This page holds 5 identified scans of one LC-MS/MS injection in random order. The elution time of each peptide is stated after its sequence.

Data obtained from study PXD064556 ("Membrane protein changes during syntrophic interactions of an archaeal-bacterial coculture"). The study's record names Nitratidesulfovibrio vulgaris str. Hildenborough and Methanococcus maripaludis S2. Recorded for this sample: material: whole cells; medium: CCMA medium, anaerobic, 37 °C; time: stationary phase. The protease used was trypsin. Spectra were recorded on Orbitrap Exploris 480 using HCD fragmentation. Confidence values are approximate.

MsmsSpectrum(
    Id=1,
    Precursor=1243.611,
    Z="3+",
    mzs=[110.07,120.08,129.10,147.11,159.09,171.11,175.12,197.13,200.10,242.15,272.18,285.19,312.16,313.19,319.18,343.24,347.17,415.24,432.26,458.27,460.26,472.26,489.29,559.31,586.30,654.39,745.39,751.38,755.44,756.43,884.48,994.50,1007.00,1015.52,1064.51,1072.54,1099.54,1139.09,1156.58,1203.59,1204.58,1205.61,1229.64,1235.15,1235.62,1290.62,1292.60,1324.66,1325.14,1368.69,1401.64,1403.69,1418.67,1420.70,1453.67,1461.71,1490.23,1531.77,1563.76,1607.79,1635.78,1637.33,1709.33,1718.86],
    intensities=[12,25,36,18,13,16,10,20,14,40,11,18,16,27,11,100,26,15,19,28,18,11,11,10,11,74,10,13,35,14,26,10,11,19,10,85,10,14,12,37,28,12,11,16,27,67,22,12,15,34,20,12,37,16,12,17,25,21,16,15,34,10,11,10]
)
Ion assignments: y_1 +K at 147.11, y_3 +PV at 343.24, y_4 +D at 458.27, y_6 +PV at 654.39, y_7 +T at 755.44, y_8 +E at 884.48, y_9 +M at 1015.52, y_10 +G at 1072.54, y_11 +M at 1203.59, y_12 +S at 1290.62, y_13 +Q at 1418.67, y_14 +L at 1531.77, y_24^2+ at 1324.66, b_2 +IG at 171.11, b_3 +A at 242.15, b_4 +A at 313.19, b_5 +F at 460.26, b_8 +GSF at 751.38, b_15 at 1453.67, b_21^2+ at 1099.54, y_1-H2O at 129.10, y_13-NH3 at 1401.64, b_7-H2O at 586.30, b_16-H2O at 1563.76, a_4 at 285.19, a_5 at 432.26, PV internal at 197.13, GAA internal at 200.10, PVD internal at 312.16, GAAF internal at 347.17, F immonium at 120.08, W immonium at 159.09
Top candidate: IGAAFGSFGWSGESVKSITEWLQSMGMETPVDPVK, near certain, 99%
Retention time: 55.8 min

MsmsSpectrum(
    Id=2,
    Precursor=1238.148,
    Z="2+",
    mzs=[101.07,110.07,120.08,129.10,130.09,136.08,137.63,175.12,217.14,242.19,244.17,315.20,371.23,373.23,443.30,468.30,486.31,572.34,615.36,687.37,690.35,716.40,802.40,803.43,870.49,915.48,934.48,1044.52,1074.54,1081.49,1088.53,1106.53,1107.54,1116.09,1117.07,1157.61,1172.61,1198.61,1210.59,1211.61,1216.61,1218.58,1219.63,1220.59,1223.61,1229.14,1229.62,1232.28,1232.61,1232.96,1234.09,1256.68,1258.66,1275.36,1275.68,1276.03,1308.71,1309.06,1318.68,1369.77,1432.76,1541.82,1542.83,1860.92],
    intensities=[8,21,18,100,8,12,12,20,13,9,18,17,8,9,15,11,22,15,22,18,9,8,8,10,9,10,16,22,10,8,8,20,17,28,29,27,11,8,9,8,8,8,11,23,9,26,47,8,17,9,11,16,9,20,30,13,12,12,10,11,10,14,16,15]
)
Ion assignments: y_2 +PK at 244.17, y_3 +A at 315.20, y_4 +K at 443.30, y_5 +E at 572.34, y_6 +D at 687.37, y_7 +D at 802.40, y_8 +L at 915.48, y_9 +E at 1044.52, y_10 +I at 1157.61, y_11 +V at 1256.68, y_12 +I at 1369.77, y_14 +GD at 1541.82, y_17 +TSM at 1860.92, y_20^2+ +KLE at 1116.09, y_21^2+ +I at 1172.61, b_3 +MIK at 373.23, b_4 +L at 486.31, b_5 +E at 615.36, b_6 +T at 716.40, b_7 +S at 803.43, b_8 +M at 934.48, b_10 +GD at 1106.53, b_11 +I at 1219.63, b_12 +V at 1318.68, y_1-H2O at 129.10, y_1-NH3 at 130.09, b_4-H2O at 468.30, b_20-H2O^2+ at 1107.54, a_2 at 217.14, precursor-H2O^2+ at 1229.14, precursor-NH3^2+ at 1229.62, IK internal at 242.19, y_14 isotope at 1542.83
Top candidate: MIKLETSMGDIVIELDDEKAPK, near certain, 99%
Retention time: 37.4 min

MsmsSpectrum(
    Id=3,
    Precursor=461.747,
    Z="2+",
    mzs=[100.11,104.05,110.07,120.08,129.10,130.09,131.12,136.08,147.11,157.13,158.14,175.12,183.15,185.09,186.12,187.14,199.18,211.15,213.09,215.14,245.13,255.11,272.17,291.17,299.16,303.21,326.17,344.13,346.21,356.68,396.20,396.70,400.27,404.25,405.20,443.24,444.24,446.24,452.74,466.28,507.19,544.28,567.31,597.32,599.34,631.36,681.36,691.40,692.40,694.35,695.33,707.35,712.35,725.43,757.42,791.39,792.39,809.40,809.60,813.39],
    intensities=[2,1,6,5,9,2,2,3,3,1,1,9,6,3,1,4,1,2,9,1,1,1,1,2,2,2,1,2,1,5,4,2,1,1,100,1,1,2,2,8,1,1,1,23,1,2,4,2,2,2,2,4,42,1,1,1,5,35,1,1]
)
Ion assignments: y_1 +R at 175.12, y_2 +K at 303.21, y_3 +Y at 466.28, y_4 +M at 597.32, y_4^2+ at 299.16, y_5 +D at 712.35, y_5^2+ at 356.68, y_6 +P at 809.40, y_6^2+ at 405.20, b_2 +LP at 211.15, b_3 +D at 326.17, y_5-NH3 at 695.33, y_6-H2O at 791.39, y_6-H2O^2+ at 396.20, a_2 at 183.15, precursor-H2O^2+ at 452.74, PD-CO internal at 185.09, PD internal at 213.09, PDM internal at 344.13, PDMY internal at 507.19, M immonium at 104.05, Y immonium at 136.08
Top candidate: LPDMYKR, near certain, 99%
Retention time: 13.6 min

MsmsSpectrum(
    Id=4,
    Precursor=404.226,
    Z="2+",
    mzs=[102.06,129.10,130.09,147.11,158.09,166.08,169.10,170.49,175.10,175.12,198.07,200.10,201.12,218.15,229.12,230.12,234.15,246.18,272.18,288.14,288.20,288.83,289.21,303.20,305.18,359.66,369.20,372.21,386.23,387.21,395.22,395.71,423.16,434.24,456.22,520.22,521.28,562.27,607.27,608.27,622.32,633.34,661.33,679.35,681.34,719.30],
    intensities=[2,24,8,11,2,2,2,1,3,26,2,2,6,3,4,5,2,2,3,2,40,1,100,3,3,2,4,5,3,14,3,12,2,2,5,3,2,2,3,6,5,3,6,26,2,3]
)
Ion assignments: y_1 +K at 147.11, y_2 +V at 246.18, y_3 +G at 303.20, y_4 +M at 434.24, y_5 +S at 521.28, y_6 +T at 622.32, y_7 +G at 679.35, b_6 at 562.27, b_7 +V at 661.33, y_1-H2O at 129.10, y_1-NH3 at 130.09, b_2-NH3 at 169.10, a_7 at 633.34, precursor-H2O^2+ at 395.22, precursor-NH3^2+ at 395.71, MGV internal at 288.14
Top candidate: KGTSMGVK, near certain, 99%
Retention time: 7.0 min

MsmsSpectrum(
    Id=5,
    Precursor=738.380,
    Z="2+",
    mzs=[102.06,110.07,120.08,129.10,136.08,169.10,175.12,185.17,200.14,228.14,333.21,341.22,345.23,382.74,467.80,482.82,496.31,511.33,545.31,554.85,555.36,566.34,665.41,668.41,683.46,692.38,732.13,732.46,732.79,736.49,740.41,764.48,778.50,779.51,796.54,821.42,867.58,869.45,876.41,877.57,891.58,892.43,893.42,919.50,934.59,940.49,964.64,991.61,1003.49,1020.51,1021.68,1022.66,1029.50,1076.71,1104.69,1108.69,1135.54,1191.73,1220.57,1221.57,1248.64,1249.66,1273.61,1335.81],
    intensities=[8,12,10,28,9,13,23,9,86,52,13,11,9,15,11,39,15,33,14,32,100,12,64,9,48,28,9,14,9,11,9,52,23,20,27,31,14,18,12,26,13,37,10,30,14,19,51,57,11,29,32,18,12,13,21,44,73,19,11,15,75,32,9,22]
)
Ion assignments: y_1 +R at 175.12, y_3 +LG at 345.23, y_5 +AE at 545.31, y_6 +F at 692.38, y_7 +E at 821.42, y_9 +QA at 1020.51, y_10 +D at 1135.54, y_11 +L at 1248.64, b_2 +NI at 228.14, b_3 +L at 341.22, y_9-NH3 at 1003.49, a_2 at 200.14, E immonium at 102.06, F immonium at 120.08
Top candidate: NILDQAEFAELGR, near certain, 99%
Probably co-isolated: RPLLANVIGGLSGPAIKPVALR (3+), giving y_5 at 555.36, b_6 at 665.41, y_6 at 683.46, b_7 at 764.48, y_7 at 796.54, y_8 at 867.58, b_9 at 934.59, y_9 at 964.64, b_10 at 991.61, b_11 at 1104.69, y_11 at 1108.69, b_12 at 1191.73, y_14 at 1335.81
Retention time: 35.0 min